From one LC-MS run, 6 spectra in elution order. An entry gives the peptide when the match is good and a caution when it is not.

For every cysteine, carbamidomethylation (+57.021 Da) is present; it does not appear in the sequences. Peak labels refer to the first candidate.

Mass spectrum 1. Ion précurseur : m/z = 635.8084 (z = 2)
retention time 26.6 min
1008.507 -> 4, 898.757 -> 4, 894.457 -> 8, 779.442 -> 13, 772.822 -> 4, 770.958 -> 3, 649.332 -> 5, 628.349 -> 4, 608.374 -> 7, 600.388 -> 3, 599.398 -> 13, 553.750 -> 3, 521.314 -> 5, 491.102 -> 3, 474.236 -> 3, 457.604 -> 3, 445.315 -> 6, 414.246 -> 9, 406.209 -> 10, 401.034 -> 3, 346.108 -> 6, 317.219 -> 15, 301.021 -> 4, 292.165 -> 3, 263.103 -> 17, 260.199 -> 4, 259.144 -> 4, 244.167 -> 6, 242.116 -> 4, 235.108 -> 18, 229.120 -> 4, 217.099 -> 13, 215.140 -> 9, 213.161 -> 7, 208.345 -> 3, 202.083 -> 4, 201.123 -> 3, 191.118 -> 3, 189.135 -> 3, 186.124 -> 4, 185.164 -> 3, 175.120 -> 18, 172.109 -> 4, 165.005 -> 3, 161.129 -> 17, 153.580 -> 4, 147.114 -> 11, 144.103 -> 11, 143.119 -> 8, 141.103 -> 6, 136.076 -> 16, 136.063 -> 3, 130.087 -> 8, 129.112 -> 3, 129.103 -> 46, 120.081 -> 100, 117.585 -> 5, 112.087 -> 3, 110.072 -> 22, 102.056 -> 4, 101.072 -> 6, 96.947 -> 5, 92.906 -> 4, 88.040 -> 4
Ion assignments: none made
Best match: unknown

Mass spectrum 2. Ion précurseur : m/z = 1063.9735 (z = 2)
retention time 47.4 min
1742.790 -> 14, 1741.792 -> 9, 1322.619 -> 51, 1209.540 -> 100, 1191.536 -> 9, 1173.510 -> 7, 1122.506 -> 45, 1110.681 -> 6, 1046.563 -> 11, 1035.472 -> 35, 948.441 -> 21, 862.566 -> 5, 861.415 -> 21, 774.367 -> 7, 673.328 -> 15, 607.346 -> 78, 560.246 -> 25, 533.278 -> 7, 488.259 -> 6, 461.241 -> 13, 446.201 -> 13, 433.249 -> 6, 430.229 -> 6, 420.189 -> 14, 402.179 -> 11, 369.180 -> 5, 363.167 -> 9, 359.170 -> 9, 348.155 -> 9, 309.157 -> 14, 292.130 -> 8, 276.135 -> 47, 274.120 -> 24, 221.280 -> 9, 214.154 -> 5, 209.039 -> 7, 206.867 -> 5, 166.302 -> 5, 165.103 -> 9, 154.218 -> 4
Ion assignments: 948.441 y9; 1035.472 y10; 1122.506 y11; 1209.540 y12; 446.201 y5-NH3; 1191.536 y12-H2O
Best match: GERQGSSAGSSSSYGQHGSGSR with an M+1 precursor
ID confidence: low, 60%

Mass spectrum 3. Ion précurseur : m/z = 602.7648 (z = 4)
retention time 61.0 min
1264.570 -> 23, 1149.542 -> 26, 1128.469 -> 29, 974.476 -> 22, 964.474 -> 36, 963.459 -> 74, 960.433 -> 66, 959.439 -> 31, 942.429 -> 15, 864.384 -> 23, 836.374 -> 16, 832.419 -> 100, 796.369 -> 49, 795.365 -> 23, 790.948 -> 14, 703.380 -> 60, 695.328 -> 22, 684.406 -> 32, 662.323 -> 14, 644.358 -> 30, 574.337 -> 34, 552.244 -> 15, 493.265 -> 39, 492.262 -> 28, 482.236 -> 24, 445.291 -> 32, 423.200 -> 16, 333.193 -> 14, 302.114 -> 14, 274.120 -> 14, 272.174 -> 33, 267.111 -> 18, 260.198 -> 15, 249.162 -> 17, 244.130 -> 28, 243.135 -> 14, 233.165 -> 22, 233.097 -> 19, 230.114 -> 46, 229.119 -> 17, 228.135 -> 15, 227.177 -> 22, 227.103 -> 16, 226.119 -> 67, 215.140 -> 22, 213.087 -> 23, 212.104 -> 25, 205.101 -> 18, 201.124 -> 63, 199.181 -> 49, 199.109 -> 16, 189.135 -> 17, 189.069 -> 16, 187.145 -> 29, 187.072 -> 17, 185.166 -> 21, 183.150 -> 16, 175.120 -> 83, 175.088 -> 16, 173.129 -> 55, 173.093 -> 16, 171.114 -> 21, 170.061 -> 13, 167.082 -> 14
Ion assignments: 175.120 y1; 445.291 y3; 574.337 y4; 703.380 y5; 832.419 y6; 963.459 y7; 482.236 y7++; 1149.542 y8; 1264.570 y9; 189.069 b2; 212.104 internal-GTA-H2O; 230.114 internal-GTA; 423.200 internal-GEVH
Best match: MGEVHEGTATMDWMEEEQK(+14.02)R
ID confidence: very low, 25%
Not ruled out: MGEVHEGTATMDWMEEEQKR(+14.02) [very low, 10%]
The site of the modification is ambiguous.

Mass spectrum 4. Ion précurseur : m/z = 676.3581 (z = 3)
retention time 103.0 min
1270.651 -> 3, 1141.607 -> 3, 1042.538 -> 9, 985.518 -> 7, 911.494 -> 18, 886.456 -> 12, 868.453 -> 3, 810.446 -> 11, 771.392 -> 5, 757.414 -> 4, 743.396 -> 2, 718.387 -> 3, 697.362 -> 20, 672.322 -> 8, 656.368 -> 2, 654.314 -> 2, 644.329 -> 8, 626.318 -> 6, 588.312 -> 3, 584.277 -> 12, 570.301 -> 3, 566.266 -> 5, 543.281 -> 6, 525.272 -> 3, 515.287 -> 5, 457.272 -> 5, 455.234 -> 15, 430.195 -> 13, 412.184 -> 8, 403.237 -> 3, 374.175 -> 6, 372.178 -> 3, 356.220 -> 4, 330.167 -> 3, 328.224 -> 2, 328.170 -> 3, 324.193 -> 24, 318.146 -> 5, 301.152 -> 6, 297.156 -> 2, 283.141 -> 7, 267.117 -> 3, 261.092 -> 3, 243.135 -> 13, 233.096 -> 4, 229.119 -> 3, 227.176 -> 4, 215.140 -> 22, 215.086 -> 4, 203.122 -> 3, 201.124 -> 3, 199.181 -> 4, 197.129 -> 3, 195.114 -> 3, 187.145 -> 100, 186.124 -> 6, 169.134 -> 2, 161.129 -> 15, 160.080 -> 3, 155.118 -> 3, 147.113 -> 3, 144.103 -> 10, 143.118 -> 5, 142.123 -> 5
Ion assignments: none made
Best match: none found

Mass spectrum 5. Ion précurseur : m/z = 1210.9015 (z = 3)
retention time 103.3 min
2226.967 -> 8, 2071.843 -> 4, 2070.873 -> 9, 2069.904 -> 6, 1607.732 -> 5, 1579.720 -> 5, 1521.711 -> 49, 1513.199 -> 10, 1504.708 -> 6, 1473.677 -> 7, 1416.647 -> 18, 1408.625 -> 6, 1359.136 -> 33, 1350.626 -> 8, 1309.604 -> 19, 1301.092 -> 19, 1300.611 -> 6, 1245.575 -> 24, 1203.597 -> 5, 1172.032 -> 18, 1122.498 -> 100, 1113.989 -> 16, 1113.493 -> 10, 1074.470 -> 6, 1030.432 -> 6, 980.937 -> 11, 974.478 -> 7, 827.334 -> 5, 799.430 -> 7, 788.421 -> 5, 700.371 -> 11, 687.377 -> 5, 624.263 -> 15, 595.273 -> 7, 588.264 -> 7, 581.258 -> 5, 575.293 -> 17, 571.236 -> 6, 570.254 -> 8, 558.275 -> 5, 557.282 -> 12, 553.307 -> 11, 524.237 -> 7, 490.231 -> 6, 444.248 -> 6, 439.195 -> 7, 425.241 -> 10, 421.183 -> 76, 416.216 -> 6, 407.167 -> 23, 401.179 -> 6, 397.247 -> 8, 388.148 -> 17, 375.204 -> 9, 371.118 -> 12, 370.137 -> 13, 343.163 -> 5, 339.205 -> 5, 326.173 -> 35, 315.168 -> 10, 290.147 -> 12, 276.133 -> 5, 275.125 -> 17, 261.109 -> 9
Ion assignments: 290.147 y2; 575.293 y4; 524.237 y8++; 980.937 y16++; 1122.498 y19++; 1172.032 y20++; 1245.575 y21++; 1309.604 y22++; 1359.136 y23++; 1416.647 y24++; 1521.711 y26++; 1607.732 y28++; 315.168 b3; 416.216 b4; 588.264 b6; 401.179 y3-H2O; 557.282 y4-H2O; 1030.432 y8-NH3; 2226.967 y19-NH3; 1113.493 y19-H2O++; 1113.989 y19-NH3++; 1301.092 y22-NH3++; 1350.626 y23-NH3++; 1513.199 y26-NH3++; 570.254 b6-H2O; 571.236 b6-NH3; 276.133 internal-QF; 326.173 internal-DPL; 343.163 internal-DVQ; 375.204 internal-VQF; 388.148 internal-NTGD; 425.241 internal-PLDV; 490.231 internal-DVQF; 700.371 internal-PLDVQF
Best match: SLNTGDPLDVQFVPGESTYFNMAVWNGDREDR with an M+1 precursor
ID confidence: fairly high, 90%
Modified residues: none | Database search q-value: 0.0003 | Taxon: Kuenenia stuttgartiensis

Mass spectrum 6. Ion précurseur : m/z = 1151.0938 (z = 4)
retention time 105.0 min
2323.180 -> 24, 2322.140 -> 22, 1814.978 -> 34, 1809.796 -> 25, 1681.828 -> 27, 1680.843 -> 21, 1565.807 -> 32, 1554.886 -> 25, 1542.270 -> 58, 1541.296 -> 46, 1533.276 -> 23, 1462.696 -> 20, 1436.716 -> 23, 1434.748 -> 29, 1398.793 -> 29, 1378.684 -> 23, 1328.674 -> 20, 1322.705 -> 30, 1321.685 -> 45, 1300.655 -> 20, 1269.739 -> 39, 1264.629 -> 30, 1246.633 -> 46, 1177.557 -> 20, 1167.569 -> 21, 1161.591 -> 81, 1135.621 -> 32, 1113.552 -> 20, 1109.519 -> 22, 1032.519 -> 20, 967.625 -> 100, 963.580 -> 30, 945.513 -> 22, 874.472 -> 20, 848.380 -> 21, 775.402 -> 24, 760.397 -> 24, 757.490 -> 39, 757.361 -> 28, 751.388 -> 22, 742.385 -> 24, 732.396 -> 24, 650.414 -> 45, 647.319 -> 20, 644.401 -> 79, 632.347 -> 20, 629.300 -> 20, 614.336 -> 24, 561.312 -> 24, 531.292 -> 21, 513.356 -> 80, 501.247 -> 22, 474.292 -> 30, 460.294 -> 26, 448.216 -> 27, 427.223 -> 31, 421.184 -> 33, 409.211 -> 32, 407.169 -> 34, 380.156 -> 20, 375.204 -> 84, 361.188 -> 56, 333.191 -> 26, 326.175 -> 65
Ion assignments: none made
Best match: not identified

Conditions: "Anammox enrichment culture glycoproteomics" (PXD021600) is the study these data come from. Organisms in this study: Candidatus Kuenenia stuttgartensis and Candidatus Brocadia sapporoensis. Sample details: material: enrichment culture biomass. Protein digestion was performed with trypsin. Note that the data were acquired on Q Exactive with HCD fragmentation.